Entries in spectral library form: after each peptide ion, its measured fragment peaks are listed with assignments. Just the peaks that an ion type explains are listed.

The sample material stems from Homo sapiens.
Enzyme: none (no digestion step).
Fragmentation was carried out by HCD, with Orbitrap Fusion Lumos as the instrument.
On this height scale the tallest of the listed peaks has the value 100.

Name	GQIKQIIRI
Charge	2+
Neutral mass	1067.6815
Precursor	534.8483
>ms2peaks
(132.102;3) y_1
(158.092;1) a_2
(169.061;23) b_2-17
(186.087;86) b_2
(242.150;1) int(QI)
(242.186;14) int(IK)
(271.176;4) a_3
(288.203;14) y_2
(299.171;14) b_3
(370.244;3) int(QIK)
(377.253;3) y_6-17(2+)
(384.261;1) y_3-17
(385.766;26) y_6(2+)
(401.287;15) y_3
(427.267;2) b_4
(433.796;1) y_7-17(2+)
(442.308;24) y_7(2+)
(460.787;3) b_8-17(2+)
(461.284;3) b_8-17(2+)+i
(469.301;17) b_8(2+)
(483.328;2) int(IKQI)
(506.338;2) y_8(2+)
(511.334;1) int(QIIR)
(514.372;28) y_4
(525.844;3) p-18(2+)
(526.336;20) p-17(2+)
(537.315;3) b_5-18
(538.298;2) b_5-17
(555.325;9) b_5
(625.409;5) y_5-17
(642.430;98) y_5
(668.410;6) b_6
(753.500;4) y_6-17
(770.525;100) y_6
(781.495;6) b_7
(866.583;2) y_7-17
(883.609;58) y_7
$$$$
Probability: 99%

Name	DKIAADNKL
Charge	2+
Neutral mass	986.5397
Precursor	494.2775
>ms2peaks
(132.102;5) y_1
(159.076;4) int(AD-28)
(185.128;4) int(IA)
(187.071;7) int(AD)
(226.119;86) b_2-18
(227.103;8) b_2-17
(243.145;14) int(NK)
(244.129;62) b_2
(258.109;4) int(AAD)
(260.197;14) y_2
(301.115;4) int(ADN)
(329.218;9) a_3
(339.203;29) b_3-18
(340.187;6) b_3-17
(357.213;48) b_3
(358.173;5) int(DNK)
(371.193;4) int(IAAD)
(372.151;9) int(AADN)
(374.240;24) y_3
(400.255;4) a_4
(410.241;3) b_4-18
(428.250;19) b_4
(429.207;5) int(ADNK)
(436.764;11) y_8(2+)
(472.240;5) y_4-17
(485.273;6) p-18(2+)
(485.760;8) p-17(2+)
(489.266;12) y_4
(499.288;9) b_5
(542.293;3) y_5-18
(543.277;6) y_5-17
(560.304;27) y_5
(596.304;14) b_6-18
(613.331;15) y_6-18
(614.314;34) b_6
(631.341;100) y_6
(726.416;4) y_7-18
(727.401;13) y_7-17
(728.358;5) b_7
(744.425;70) y_7
(856.458;6) b_8
$$$$
Probability: 99%